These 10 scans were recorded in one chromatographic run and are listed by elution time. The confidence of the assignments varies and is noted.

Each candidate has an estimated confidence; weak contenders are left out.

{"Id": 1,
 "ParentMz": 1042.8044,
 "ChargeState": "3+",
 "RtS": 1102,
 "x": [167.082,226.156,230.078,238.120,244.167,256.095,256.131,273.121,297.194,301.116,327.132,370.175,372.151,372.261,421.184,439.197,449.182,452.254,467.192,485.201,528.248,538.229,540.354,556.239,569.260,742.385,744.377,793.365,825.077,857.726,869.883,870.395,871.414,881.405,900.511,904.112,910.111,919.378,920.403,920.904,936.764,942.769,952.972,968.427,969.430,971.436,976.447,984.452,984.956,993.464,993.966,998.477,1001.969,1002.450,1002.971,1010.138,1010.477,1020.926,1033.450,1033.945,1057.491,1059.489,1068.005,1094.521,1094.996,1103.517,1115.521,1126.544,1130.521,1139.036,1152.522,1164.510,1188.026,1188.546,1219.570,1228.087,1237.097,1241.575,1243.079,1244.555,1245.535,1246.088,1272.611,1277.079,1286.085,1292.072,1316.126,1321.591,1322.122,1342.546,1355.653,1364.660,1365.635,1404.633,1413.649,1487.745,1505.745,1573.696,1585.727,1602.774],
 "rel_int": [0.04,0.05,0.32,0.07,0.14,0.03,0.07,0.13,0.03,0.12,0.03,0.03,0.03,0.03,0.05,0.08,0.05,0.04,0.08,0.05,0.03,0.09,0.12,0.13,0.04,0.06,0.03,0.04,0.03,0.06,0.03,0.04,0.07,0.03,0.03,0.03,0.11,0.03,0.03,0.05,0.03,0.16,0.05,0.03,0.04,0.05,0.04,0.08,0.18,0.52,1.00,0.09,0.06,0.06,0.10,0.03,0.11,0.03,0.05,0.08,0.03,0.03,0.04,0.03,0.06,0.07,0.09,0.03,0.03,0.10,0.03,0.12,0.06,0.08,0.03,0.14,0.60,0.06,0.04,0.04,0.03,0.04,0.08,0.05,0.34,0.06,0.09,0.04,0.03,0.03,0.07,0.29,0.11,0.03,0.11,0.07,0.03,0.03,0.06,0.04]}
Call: GGDAPSAPVAADDSSKN[Deamidated]GC[Carbamidomethyl]QLEGPHS[Phospho]PAKPK
Confidence: 90%
Competing matches: none found
Monoisotopic mass: 3125.3761 Da | Explained intensity: 47% | Source protein: Testis-specific Y-encoded-like protein 4 (Tspyl4, Q8VD63) | Residues: 91-121
Labelled peaks:
y2-H2O	226.16
b3	230.08
int APS-H2O	238.12
y2	244.17
int APS	256.13
a4	273.12
int PAK	297.19
b4	301.12
y3	372.26
int EGPH	421.18
int PSAPV	452.25
b6-H2O	467.19
b6	485.20
a7	528.25
b7-H2O	538.23
y5	540.35
b7	556.24
int PVAADD	569.26
y14-H3PO4^2	744.38
y14^2	793.37
y9-H3PO4	900.51
y18-H3PO4^2	952.97
y9	998.48
y18^2	1001.97
parent-H3PO4^3	1010.14
y19-H3PO4^2	1010.48
y20-H3PO4^2	1068.01
y21-H3PO4^2	1103.52
y22-H3PO4^2	1139.04
y22^2	1188.03
y24-H3PO4^2	1237.10
y25-H3PO4^2	1272.61
y24-H2O^2	1277.08
y24^2	1286.09
y26-H3PO4^2	1316.13
y25^2	1321.59
b27^2	1342.55
y27-H3PO4^2	1364.66
y27-H2O^2	1404.63
y27^2	1413.65
y14-H3PO4	1487.75
y14	1585.73
y15-H3PO4	1602.77

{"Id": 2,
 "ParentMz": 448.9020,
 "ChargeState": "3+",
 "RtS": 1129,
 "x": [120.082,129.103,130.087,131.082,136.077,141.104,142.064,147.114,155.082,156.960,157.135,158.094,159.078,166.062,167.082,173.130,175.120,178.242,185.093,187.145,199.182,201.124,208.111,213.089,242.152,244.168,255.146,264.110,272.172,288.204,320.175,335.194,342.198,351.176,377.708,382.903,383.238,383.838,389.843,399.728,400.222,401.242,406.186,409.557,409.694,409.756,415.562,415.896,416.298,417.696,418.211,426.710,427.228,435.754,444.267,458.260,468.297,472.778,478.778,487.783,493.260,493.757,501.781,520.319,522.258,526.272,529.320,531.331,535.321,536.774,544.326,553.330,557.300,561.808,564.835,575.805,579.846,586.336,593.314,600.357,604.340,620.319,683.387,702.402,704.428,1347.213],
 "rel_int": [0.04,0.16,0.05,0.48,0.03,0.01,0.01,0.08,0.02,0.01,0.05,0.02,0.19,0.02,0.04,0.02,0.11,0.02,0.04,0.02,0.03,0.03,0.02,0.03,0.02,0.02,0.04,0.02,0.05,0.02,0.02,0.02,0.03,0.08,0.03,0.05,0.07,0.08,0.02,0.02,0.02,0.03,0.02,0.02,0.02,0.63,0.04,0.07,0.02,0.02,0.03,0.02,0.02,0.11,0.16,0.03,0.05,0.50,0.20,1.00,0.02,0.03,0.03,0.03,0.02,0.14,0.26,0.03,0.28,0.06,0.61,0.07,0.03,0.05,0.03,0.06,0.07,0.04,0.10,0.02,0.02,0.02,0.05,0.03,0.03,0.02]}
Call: SAISS[Phospho]PPRPVPR isolated at M+1
Confidence: 99%
Competing matches: none found
Monoisotopic mass: 1342.6759 Da | Explained intensity: 52% | Source protein: Dendrin (Ddn, Q80TS7) | Residues: 350-361
Labelled peaks:
a2	131.08
y1-NH3	158.09
b2	159.08
int IS-CO	173.13
y1	175.12
int IS	201.12
a3	244.17
y2-NH3	255.15
y2	272.17
y7-NH3^2	401.24
y7^2	409.76
y8-H3PO4^2	444.27
y4	468.30
b10-H3PO4^2	487.78
y8^2	493.26
y8^2 isotope	493.76
y9^2	536.77
y10-H3PO4^2	544.33
y11-H3PO4^2	579.85
y10^2	593.31
y11-NH3^2	620.32
y6-NH3	704.43

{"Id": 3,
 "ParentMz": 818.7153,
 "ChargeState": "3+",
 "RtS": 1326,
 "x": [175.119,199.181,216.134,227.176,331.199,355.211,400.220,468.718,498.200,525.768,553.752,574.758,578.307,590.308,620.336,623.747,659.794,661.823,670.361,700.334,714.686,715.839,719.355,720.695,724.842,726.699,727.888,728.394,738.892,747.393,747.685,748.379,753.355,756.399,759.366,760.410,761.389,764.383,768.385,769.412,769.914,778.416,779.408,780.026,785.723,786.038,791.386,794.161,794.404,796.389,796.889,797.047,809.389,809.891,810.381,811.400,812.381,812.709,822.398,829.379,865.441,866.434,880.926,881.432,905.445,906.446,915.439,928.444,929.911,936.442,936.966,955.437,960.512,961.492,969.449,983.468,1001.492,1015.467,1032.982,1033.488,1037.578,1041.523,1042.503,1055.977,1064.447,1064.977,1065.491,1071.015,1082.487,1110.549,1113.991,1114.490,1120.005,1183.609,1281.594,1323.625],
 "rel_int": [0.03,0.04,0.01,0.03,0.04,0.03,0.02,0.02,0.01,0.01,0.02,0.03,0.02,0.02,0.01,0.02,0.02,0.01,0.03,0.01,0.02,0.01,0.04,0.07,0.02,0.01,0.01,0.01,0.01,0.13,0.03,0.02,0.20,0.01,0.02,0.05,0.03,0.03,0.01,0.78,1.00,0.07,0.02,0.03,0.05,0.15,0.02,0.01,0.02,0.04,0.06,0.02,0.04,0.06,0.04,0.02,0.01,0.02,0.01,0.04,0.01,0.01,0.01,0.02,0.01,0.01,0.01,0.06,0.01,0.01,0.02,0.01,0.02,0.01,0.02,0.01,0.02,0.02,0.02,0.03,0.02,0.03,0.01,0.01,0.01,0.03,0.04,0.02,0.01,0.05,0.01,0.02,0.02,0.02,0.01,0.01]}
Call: ILVSSSRPQS[Phospho]PDHM[Oxidation]SDASISSR isolated at M+1
Confidence: 40%
Competing matches: ILVS[Phospho]SSRPQSPDHM[Oxidation]SDASISSR isolated at M+1, probability 15%; ILVSS[Phospho]SRPQSPDHM[Oxidation]SDASISSR isolated at M+1, probability 5%; anything else, probability 40%
Labelled peaks (first sequence):
y1	175.12
a2	199.18
b2	227.18
y10^2	553.75
y6	620.34
y12^2	659.79
parent-H3PO4^3	785.72
parent-CH4SO^3	797.05
parent-H2O^3	812.38
parent-NH3^3	812.71
y8	822.40
y9	969.45
y19-H3PO4^2	1015.47
b10-H3PO4	1037.58
y10-CH4SO	1042.50
y19^2	1064.45
y20-H3PO4^2	1064.98
y20^2	1113.99
y20^2 isotope	1114.49

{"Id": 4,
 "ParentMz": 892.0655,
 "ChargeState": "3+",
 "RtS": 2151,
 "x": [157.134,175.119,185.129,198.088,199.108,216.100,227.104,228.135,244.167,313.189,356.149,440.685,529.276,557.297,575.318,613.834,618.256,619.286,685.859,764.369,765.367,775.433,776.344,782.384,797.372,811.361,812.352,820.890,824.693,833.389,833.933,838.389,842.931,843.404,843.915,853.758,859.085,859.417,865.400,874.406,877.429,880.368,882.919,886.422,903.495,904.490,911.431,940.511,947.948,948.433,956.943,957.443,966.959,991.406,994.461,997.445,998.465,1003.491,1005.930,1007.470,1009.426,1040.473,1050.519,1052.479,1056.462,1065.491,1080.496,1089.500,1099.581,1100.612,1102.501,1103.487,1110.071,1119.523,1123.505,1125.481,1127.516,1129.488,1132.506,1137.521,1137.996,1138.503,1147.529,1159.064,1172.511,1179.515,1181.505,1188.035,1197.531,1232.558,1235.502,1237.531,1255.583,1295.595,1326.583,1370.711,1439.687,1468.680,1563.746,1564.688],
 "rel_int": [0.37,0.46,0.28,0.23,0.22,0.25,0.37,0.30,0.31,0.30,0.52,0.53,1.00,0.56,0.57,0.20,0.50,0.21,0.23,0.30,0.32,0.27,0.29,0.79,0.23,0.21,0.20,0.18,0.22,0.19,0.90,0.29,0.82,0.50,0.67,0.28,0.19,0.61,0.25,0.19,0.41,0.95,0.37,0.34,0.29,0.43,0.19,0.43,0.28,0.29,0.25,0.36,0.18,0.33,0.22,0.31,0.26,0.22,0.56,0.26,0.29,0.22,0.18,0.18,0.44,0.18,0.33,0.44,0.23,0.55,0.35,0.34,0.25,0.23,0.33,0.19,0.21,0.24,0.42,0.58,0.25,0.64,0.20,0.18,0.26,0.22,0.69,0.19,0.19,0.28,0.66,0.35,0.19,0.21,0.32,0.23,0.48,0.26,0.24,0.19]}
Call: LAQSYTPDHPSELPEEPSS[Phospho]PQER
Confidence: 85%
Competing matches: LAQSYTPDHPSELPEEPS[Phospho]SPQER, probability 15%
Monoisotopic mass: 2673.1596 Da | Explained intensity: 41% | Source protein: Microtubule-associated protein 2 (Map2, P20357) | Residues: 637-659 | Cleavage: one end was not made by the enzyme
Labelled peaks (first sequence):
a2	157.13
y1	175.12
b2	185.13
b3	313.19
int PEE	356.15
y7^2	440.69
y4	529.28
y10^2	618.26
y7-H3PO4	782.38
b15^2	833.39
parent-H3PO4^3	859.42
y7	880.37
y8-H3PO4	911.43
y17-H3PO4^2	956.94
y17-H3PO4^2 isotope	957.44
y8-H2O	991.41
y17^2	1005.93
y18-H3PO4^2	1007.47
y9-H3PO4	1040.47
y18^2	1056.46
y19-NH3^2	1129.49
y20-H3PO4^2	1132.51
y10-H3PO4	1137.52
y19^2	1138.00
y19^2 isotope	1138.50
y20-H2O^2	1172.51
y20^2	1181.51
y10	1235.50
b12	1326.58
b13	1439.69
y14-H3PO4	1563.75
y13	1564.69

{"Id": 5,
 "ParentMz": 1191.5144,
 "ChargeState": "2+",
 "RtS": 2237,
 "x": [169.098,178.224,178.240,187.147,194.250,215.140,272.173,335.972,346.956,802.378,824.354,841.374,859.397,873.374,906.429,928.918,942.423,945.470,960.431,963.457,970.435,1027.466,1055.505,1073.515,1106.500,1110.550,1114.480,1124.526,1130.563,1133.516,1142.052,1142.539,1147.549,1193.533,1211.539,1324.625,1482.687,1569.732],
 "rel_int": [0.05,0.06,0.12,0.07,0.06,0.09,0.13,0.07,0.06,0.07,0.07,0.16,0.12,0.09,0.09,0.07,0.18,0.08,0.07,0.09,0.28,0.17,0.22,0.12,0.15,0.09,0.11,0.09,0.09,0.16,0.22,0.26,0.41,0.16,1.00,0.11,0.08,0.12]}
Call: TLS[Phospho]QSSESGTLPSGPPGHTM[Oxidation]EVS
Confidence: 40%
Competing matches: TLSQS[Phospho]SESGTLPSGPPGHTM[Oxidation]EVS, probability 30%; TLSQSS[Phospho]ESGTLPSGPPGHTM[Oxidation]EVS, probability 15%; anything else, probability 15%
Source protein: Protein NDRG2 (Ndrg2, Q9QYG0) | Residues: 348-370
Labelled peaks (first sequence):
a2	187.15
b2	215.14
y8	873.37
y9-CH4SO	906.43
b19-H2O^2	942.42
b10-H3PO4	960.43
y10-CH4SO	963.46
y9	970.44
y10	1027.47
b11-H3PO4	1073.52
y11	1114.48
parent-H3PO4^2	1142.54
y12-CH4SO	1147.55
y12-H2O	1193.53
y12	1211.54
y13	1324.63
y15	1482.69
y16	1569.73

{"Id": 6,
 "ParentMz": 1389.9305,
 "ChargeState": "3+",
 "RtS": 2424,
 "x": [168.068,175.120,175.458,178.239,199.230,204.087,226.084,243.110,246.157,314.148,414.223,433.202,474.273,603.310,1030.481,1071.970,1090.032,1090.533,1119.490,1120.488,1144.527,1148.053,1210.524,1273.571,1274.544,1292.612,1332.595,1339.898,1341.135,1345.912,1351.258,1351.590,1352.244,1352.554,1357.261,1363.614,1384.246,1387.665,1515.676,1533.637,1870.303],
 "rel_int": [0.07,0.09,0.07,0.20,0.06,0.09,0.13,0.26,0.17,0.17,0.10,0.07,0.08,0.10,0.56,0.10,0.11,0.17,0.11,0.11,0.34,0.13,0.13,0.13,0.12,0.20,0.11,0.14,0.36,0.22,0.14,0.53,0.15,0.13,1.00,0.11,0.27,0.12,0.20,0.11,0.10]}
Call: NQATSASSEKDNDDDQS[Phospho]DKGTYTIELENPNSEEVEAR isolated at M+1
Confidence: 35%
Competing matches: NQATS[Phospho]ASSEKDNDDDQSDKGTYTIELENPNSEEVEAR isolated at M+1, probability 15%; NQATSAS[Phospho]SEKDNDDDQSDKGTYTIELENPNSEEVEAR isolated at M+1, probability 10%; NQATSASS[Phospho]EKDNDDDQSDKGTYTIELENPNSEEVEAR isolated at M+1, probability 10%; anything else, probability 30%
Labelled peaks (first sequence):
y1	175.12
b2-NH3	226.08
b2	243.11
y2	246.16
b3	314.15
y4	474.27
y5	603.31
y9	1030.48
y19^2	1090.03
y19^2 isotope	1090.53
b11	1119.49
b11 isotope	1120.49
y10	1144.53
y11	1273.57

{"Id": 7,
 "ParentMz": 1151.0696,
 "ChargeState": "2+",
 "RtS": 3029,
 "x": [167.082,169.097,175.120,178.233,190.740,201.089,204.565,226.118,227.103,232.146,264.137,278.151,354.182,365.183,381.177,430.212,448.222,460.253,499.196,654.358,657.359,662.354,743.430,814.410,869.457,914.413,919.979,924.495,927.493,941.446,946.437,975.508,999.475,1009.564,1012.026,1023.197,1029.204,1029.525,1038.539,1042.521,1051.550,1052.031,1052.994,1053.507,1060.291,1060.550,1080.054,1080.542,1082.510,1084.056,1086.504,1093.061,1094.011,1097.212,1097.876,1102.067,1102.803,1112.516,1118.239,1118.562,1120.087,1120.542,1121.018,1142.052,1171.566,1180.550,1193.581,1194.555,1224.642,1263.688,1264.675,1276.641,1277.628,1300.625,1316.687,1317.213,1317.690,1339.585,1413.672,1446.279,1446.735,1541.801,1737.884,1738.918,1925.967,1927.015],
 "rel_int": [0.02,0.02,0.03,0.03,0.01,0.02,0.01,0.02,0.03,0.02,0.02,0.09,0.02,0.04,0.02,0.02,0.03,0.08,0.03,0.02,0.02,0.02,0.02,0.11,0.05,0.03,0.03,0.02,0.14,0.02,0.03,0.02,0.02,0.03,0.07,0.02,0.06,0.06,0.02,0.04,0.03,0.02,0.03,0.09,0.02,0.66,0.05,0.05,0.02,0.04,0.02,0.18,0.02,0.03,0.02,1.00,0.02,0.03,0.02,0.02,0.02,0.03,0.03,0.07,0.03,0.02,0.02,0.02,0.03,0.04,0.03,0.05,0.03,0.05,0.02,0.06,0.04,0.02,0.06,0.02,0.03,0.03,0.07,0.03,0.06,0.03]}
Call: T[Phospho]PPSTPVKLEEDLPQEPTSR
Confidence: 99%
Competing matches: none found
Monoisotopic mass: 2300.0937 Da | Explained intensity: 61% | Source protein: Alpha-adducin (Add1, Q9QYC0) | Residues: 610-629 | Cleavage: one end was not made by the enzyme
Labelled peaks:
y1	175.12
int PQ	226.12
int EP	227.10
b3-H3PO4	278.15
b4-H3PO4	365.18
y4	460.25
b7-H3PO4	662.35
y7	814.41
y15^2	869.46
y16^2	919.98
y8	927.49
y18^2	1012.03
y9	1042.52
y19-H2O^2	1051.55
y19-NH3^2	1052.03
y19^2	1060.55
parent-H3PO4^2	1102.07
parent-H2O^2	1142.05
y10	1171.57
b12-H3PO4	1276.64
y11	1300.63
y12	1413.67
y13	1541.80
y15	1737.88
y17	1925.97

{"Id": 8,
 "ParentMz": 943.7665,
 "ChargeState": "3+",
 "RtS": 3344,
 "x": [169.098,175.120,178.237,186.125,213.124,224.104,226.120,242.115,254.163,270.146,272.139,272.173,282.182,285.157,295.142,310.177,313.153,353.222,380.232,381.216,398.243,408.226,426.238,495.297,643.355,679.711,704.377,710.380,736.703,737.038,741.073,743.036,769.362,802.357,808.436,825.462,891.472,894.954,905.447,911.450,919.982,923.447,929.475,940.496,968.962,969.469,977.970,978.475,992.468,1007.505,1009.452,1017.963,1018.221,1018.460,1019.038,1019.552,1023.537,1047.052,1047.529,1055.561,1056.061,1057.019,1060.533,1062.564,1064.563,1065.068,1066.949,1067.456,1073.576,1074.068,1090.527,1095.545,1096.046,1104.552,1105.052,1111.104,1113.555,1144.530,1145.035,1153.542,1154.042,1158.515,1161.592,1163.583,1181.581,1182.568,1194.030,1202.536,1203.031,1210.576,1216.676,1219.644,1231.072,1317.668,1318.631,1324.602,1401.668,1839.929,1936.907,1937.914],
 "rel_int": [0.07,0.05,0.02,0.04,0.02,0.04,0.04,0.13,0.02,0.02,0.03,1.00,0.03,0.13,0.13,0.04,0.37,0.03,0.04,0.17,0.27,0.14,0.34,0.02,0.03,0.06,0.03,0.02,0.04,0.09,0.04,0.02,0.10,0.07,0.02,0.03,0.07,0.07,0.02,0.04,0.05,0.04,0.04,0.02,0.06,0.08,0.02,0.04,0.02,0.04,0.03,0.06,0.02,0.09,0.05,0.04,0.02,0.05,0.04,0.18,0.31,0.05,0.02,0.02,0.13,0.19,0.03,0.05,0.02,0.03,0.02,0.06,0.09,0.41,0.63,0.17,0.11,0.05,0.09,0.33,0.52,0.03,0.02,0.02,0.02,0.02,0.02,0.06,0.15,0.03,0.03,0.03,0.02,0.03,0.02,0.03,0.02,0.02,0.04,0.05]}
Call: SGPALPPEGTLARS[Phospho]PS[Phospho]IDS[Phospho]IQKDPR
Confidence: 55%
Competing matches: SGPALPPEGT[Phospho]LARS[Phospho]PSIDS[Phospho]IQKDPR, probability 20%; SGPALPPEGT[Phospho]LARSPS[Phospho]IDS[Phospho]IQKDPR, probability 5%; anything else, probability 20%
Source protein: Catenin delta-2 (Ctnnd2, O35927) | Residues: 516-540
Labelled peaks (first sequence):
y1	175.12
b3-H2O	224.10
int GPA	226.12
b3	242.12
y2-H2O	254.16
y2	272.17
int PAL	282.18
a4	285.16
b4-H2O	295.14
b4	313.15
a5	398.24
b5-H2O	408.23
b5	426.24
y5	643.36
y7-H3PO4	825.46
y7	923.45
y8-H3PO4	940.50
b12-H2O	1073.58
y20-H3PO4^2	1153.54
y20-H3PO4^2 isotope	1154.04
y20^2	1202.54
y20^2 isotope	1203.03

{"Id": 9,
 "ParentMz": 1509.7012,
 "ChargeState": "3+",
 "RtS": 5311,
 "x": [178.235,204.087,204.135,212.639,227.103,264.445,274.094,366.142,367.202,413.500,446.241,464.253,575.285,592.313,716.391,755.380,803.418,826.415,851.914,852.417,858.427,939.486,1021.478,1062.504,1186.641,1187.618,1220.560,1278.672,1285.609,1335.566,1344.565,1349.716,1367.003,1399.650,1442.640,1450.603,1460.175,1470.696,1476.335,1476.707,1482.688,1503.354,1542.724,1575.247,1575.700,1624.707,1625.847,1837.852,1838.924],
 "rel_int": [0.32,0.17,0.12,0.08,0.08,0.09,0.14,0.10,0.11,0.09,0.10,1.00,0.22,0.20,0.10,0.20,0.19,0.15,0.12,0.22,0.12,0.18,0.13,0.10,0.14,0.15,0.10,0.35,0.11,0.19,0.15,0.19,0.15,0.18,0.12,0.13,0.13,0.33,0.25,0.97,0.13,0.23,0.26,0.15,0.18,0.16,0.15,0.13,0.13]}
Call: ITDFGMC[Carbamidomethyl]KENVFPGSTTRTFC[Carbamidomethyl]GT[Phospho]PDYIAPEIIAYQPYGK isolated at M+2
Confidence: 50%
Competing matches: ITDFGMC[Carbamidomethyl]KENVFPGSTTRT[Phospho]FC[Carbamidomethyl]GTPDYIAPEIIAYQPYGK isolated at M+2, probability 15%; ITDFGMC[Carbamidomethyl]KENVFPGS[Phospho]TTRTFC[Carbamidomethyl]GTPDYIAPEIIAYQPYGK isolated at M+2, probability 10%; ITDFGMC[Carbamidomethyl]KENVFPGST[Phospho]TRTFC[Carbamidomethyl]GTPDYIAPEIIAYQPYGK isolated at M+2, probability 5%; anything else, probability 20%
Labelled peaks (first sequence):
y2	204.14
int PE	227.10
y3	367.20
y4-H2O	446.24
y4	464.25
y5-NH3	575.29
y5	592.31
y6	755.38
y7	826.42
y8	939.49
b18^2	1021.48
y11	1278.67
b23-H2O^2	1335.57
b23^2	1344.57
y12	1349.72
b12	1442.64
b25^2	1450.60
parent-NH3^3	1503.35
y14	1625.85

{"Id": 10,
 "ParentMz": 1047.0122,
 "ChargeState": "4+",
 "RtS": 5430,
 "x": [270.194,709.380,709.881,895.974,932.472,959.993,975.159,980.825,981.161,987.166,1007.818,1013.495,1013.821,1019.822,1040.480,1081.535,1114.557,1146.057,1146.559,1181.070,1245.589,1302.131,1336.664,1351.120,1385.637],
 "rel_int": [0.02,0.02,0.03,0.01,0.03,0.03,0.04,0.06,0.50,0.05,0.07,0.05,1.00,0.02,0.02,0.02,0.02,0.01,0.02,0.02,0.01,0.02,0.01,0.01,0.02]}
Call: LLPEPLQASLWS[Phospho]PSAVC[Carbamidomethyl]GMTTPPTSPGNVPADLSHPYSK isolated at M+2
Confidence: 25%
Competing matches: LLPEPLQASLWSPSAVC[Carbamidomethyl]GMTT[Phospho]PPTSPGNVPADLSHPYSK isolated at M+2, probability 15%; LLPEPLQASLWSPSAVC[Carbamidomethyl]GMTTPPTS[Phospho]PGNVPADLSHPYSK isolated at M+2, probability 5%; LLPEPLQAS[Phospho]LWSPSAVC[Carbamidomethyl]GMTTPPTSPGNVPADLSHPYSK isolated at M+2, probability 5%; anything else, probability 50%
Labelled peaks (first sequence):
y18^2	932.47
y10	1114.56

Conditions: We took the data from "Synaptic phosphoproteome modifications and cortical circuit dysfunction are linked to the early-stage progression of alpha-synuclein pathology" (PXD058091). The sample originates from Mus musculus. Experimental condition: strain: C57; material: sensorimotor cortex homogenate; treatment: alpha-synuclein preformed fibrils; time: 3 months post-injection; extract: phosphopeptide enrichment (PolyMAC). Digestion: trypsin. Instrument used: Orbitrap Fusion Lumos. Fragmentation used: HCD.